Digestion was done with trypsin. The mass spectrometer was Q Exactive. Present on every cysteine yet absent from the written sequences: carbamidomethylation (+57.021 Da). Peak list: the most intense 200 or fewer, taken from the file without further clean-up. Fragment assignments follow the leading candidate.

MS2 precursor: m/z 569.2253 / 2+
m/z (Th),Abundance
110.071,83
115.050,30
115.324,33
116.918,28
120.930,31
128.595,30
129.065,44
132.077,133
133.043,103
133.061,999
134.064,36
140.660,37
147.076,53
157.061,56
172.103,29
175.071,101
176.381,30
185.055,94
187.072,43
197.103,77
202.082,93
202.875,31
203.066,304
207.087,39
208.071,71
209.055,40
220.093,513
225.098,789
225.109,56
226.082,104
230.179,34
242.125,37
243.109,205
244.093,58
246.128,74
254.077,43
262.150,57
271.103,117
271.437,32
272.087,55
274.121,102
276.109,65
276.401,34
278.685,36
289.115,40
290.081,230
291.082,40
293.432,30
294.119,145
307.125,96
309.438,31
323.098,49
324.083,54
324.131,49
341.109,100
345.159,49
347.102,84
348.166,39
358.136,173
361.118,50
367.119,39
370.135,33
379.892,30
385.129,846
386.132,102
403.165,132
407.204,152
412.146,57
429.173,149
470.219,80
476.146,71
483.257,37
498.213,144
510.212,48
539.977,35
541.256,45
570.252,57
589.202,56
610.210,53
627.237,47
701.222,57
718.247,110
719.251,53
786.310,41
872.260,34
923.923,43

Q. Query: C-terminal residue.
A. Asparagine (N)

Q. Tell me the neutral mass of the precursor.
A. 1136.436 Da [(m/z − 1.00728) × 2].

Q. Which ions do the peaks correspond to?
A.
- 115.050: y1-H2O
- 133.043: C(cam) immonium
- 133.061: y1
- 134.064: y1 isotope
- 147.076: SS-CO internal
- 157.061: SS-H2O internal
- 175.071: SS internal
- 187.072: DA internal
- 202.082: y2-H2O
- 203.066: y2-NH3
- 220.093: y2
- 225.098: b2-H2O
- 226.082: b2-NH3
- 243.109: b2
- 244.093: QD internal
- 289.115: y3-H2O
- 290.081: CE internal
- 291.082: CE internal isotope
- 307.125: y3
- 341.109: b3-NH3
- 347.102: DAC internal
- 358.136: b3
- 361.118: ACE internal
- 403.165: CEL internal
- 412.146: b4-NH3
- 429.173: b4
- 476.146: DACE internal
- 589.202: b5
- 701.222: b6-NH3
- 718.247: b6
- 719.251: b6 isotope

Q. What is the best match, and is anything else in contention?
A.
  NQDACELSSN: 99%